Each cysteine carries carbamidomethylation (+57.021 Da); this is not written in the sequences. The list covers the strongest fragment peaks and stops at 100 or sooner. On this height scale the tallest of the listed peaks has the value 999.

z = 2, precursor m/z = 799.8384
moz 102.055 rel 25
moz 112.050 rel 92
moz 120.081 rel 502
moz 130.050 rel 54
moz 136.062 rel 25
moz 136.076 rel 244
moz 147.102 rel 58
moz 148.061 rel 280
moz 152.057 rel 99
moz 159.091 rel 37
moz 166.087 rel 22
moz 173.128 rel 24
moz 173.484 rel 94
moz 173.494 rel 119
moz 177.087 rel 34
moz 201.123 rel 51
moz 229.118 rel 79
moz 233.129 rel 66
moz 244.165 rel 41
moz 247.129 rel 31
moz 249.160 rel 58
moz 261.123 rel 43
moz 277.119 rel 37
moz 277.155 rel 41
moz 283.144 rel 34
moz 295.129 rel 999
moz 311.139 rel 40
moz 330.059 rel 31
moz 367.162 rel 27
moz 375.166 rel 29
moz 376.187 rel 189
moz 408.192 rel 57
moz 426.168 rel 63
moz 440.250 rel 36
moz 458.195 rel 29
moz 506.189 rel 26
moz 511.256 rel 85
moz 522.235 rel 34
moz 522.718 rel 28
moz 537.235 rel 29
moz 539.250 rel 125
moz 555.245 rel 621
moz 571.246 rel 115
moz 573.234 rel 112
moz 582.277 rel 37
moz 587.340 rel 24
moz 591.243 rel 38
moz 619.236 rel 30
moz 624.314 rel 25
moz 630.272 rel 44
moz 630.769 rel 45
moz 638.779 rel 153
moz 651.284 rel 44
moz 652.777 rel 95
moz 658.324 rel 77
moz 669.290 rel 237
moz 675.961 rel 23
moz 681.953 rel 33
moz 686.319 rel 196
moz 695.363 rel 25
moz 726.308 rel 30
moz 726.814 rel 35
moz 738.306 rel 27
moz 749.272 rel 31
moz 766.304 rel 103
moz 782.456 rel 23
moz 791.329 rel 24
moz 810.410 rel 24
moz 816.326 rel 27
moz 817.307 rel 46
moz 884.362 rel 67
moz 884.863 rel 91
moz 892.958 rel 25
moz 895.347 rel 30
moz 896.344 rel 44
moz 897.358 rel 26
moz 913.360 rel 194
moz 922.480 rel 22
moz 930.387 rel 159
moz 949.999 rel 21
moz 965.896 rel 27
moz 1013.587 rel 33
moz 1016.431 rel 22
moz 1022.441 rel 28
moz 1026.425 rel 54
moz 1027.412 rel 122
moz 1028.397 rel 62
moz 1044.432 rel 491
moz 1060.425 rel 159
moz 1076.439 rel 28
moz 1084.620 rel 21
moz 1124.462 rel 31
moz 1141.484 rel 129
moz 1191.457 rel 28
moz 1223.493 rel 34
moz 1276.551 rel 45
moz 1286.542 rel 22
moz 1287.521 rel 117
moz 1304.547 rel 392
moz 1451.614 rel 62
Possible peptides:
1) IDFYFDENPYFE | almost certain, 99%
Matched intensity: 73%
Backbone bonds with an ion: 9 of 11
Precursor neutral mass: 1597.662 Da
Order not fixed by the main ion series: I1-D2, D6-E7
Fragment assignments:
- 102.06: E immonium
- 120.08: F immonium
- 130.05: y1-H2O
- 136.08: Y immonium
- 148.06: y1
- 201.12: a2
- 229.12: b2
- 233.13: int PY-CO
- 261.12: int PY
- 277.12: y2-H2O
- 283.14: int FY-CO
- 295.13: y2
- 311.14: int FY
- 375.17: int NPY
- 376.19: b3
- 408.19: int PYF
- 426.17: int DFY
- 458.20: y3
- 506.19: int FDEN
- 511.26: a4
- 522.24: int NPYF
- 537.24: y4-H2O
- 539.25: b4
- 555.25: y4
- 573.23: int DFYF
- 651.28: y5-H2O
- 658.32: a5
- 669.29: y5
- 686.32: b5
- 791.33: precursor-NH3^2
- 895.35: y7-H2O
- 913.36: y7
- 930.39: b7
- 1016.43: a8
- 1026.43: b8-H2O
- 1027.41: b8-NH3
- 1044.43: b8
- 1060.43: y8
- 1124.46: b9-NH3
- 1141.48: b9
- 1223.49: y9
- 1276.55: a10
- 1286.54: b10-H2O
- 1287.52: b10-NH3
- 1304.55: b10
- 1451.61: b11

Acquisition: The sample under study is from Homo sapiens. Sample conditions: strain: SH-SY5Y; material: conditioned culture medium (secretome); genotype: wild type; medium: serum-free RPMI. The sample was digested using trypsin. Instrument = Orbitrap Fusion; fragmentation = HCD.